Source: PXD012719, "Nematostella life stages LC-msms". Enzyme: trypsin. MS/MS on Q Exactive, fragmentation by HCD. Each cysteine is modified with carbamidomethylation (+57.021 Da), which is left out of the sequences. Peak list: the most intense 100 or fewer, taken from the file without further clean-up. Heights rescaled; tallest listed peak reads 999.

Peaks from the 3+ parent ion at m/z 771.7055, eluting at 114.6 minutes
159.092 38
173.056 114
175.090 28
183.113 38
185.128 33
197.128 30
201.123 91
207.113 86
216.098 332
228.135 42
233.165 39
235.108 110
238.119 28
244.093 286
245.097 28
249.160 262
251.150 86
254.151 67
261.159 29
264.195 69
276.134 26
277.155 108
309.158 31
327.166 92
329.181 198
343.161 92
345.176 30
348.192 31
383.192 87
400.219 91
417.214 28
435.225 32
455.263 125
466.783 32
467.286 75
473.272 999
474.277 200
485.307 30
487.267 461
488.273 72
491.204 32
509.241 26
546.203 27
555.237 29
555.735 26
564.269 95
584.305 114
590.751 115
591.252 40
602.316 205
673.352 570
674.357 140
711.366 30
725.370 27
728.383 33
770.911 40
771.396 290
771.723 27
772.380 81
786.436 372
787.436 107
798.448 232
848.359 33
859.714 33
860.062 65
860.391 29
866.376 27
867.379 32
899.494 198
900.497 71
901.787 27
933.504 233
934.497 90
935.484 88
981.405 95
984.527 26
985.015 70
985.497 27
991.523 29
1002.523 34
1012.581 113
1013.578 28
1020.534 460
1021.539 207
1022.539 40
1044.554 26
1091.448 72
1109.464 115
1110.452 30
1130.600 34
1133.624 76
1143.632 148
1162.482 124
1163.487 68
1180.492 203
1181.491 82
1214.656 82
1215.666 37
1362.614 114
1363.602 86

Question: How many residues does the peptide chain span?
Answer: The peptide is 23 residues long.

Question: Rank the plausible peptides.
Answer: YIGTEGGGMDQAISFLAEPGTAK
How sure: high, 99%

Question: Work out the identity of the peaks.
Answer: 473.272 (y5); 673.352 (y7); 1020.534 (y10); 786.436 (y8); 216.098 (internal-DQ-CO); 244.093 (internal-DQ); 249.160 (a2); 933.504 (y9); 1021.539 (y10 isotope); 602.316 (y6); 1180.492 (b12); 474.277 (y5 isotope); 674.357 (y7 isotope); 455.263 (y5-H2O); 1162.482 (b12-H2O); 1109.464 (b11); 1362.614 (b14-H2O); 584.305 (y6-H2O); 235.108 (internal-SF); 277.155 (b2); 787.436 (y8 isotope); 981.405 (b10); 564.269 (b5); 327.166 (internal-PGTA); 400.219 (internal-QAIS); 201.123 (y2-NH3); 207.113 (internal-SF-CO); 1181.491 (b12 isotope); 1133.624 (y11); 1091.448 (b11-H2O); 1163.487 (b12-H2O isotope); 228.135 (y5-H2O²⁺); 1022.539 (y10 2nd isotope); 233.165 (internal-FL-CO); 1002.523 (y10-H2O); 848.359 (b9-H2O); 185.128 (internal-AI); 435.225 (b4); 348.192 (internal-ISF); 261.159 (internal-FL); 417.214 (b4-H2O); 245.097 (internal-DQ isotope); 866.376 (b9)